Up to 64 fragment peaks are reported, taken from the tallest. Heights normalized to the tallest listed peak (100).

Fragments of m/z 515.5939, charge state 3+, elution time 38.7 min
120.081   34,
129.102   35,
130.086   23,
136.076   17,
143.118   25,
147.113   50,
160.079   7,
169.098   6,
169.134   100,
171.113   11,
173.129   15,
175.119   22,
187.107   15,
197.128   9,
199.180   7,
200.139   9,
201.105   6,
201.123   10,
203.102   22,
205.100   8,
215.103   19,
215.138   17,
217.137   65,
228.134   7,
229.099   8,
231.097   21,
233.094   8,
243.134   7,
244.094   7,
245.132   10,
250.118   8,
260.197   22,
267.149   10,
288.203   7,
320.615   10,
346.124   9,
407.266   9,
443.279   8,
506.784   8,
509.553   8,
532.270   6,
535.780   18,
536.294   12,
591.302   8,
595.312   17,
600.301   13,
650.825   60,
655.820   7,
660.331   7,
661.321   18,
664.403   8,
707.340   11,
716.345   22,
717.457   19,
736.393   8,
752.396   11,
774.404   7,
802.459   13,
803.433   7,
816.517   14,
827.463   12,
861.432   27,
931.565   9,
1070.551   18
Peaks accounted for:
y1 +K: 147.11
y2 +L: 260.20
y3 +F: 407.27
y5 +KE: 664.40
y6 +Y: 827.46
y8 +DQ: 1070.55
y8 2+: 535.78
y9 2+ +E: 600.30
y10 2+ +T: 650.83
y11 2+ +M: 716.35
b2 +LM: 245.13
y1-H2O: 129.10
y1-NH3: 130.09
y11-H2O 2+: 707.34
a2: 217.14
internal TED: 346.12
immonium F: 120.08
immonium Y: 136.08
Matches:
1. LMTEDQYKEFLK: 99%
Modified residues: none
Calculated mass: 1543.7592 Da
Mass error: +0.4 ppm
Cleavages seen: 9 of 11
Protein: Glycine cleavage system H protein (PSYICH_LOCUS9288, A0A9P0GCI5)
Position in protein: 148-159
Species: Psylliodes chrysocephalus
Measured neutral mass: 1543.760 Da

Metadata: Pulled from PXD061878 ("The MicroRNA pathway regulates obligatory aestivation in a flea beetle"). Organism of origin: Psylliodes chrysocephalus. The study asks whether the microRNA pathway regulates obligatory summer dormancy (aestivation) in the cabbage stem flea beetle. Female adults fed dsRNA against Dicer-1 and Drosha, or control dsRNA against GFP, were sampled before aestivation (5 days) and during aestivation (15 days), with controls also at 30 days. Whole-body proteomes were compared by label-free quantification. Sample conditions: material: whole body, adult females (pool of 4). Peptides were produced with trypsin as the protease. Instrument and fragmentation method: Q Exactive, HCD.